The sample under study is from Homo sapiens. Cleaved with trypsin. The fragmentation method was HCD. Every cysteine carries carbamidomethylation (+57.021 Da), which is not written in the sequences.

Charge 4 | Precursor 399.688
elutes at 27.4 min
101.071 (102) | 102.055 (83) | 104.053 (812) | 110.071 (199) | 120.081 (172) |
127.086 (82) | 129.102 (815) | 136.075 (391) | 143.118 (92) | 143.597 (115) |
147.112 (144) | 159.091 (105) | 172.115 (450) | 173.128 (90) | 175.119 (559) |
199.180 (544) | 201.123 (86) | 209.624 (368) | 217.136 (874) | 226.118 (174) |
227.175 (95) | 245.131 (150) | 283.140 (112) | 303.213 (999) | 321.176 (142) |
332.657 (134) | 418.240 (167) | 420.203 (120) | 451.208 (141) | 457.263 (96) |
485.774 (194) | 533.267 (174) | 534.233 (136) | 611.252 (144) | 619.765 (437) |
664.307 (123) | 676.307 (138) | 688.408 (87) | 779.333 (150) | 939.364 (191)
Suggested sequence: not identified
Precursor neutral mass: 1594.723 Da